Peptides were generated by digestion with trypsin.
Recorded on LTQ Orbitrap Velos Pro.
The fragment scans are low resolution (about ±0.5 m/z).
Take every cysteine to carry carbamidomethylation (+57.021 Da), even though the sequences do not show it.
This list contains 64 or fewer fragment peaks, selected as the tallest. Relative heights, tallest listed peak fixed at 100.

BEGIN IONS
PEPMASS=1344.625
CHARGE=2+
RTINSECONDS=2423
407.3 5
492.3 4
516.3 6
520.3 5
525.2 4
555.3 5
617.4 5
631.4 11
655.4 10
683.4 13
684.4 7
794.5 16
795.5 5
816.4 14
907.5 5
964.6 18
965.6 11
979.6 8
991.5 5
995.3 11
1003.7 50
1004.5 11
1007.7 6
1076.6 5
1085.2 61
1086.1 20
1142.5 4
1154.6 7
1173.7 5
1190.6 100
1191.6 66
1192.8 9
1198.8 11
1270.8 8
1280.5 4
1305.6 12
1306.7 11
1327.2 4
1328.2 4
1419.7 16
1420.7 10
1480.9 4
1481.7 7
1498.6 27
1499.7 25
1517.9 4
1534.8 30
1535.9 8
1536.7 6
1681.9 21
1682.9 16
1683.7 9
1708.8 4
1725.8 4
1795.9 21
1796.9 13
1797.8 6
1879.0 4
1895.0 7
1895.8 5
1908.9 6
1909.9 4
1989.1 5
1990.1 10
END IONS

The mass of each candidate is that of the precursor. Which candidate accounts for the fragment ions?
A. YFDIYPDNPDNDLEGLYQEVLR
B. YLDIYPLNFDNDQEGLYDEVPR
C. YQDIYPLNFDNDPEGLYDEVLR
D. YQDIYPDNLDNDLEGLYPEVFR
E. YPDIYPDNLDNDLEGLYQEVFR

C; YQDIYPLNFDNDPEGLYDEVLR. Ion types: b and y; matched: 1 for A, 1 for B, 22 for C, 9 for D and 1 for E.

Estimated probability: 99%
Labelled peaks: y4 (516.3) | y5 +D (631.4) | y6 +Y (794.5) | y7 +L (907.5) | y8 +G (964.6) | y10 +PE (1190.6) | y11 +D (1305.6) | y12 +N (1419.7) | y13 +D (1534.8) | y14 +F (1681.9) | y15 +N (1795.9) | y16 +L (1908.9) | y17++ +P (1003.7) | y18++ +Y (1085.2) | b3 +YQD (407.3) | b4 +I (520.3) | b5 +Y (683.4) | b8 +PLN (1007.7) | b9 +F (1154.6) | b12 +DND (1498.6) | b16 (1895.0) | y9-NH3 (1076.6) | y10-NH3 (1173.7) | y13-NH3 (1517.9) | y17-NH3 (1989.1) | b12-NH3 (1481.7) | a4 (492.3) | a5 (655.4) | a8 (979.6) | b5 13C (684.4) | y6 13C (795.5) | y8 13C (965.6) | y10 13C (1191.6) | y11 13C (1306.7) | y12 13C (1420.7) | b12 13C (1499.7) | y13 13C (1535.9) | y14 13C (1682.9) | y15 13C (1796.9) | y16 13C (1909.9)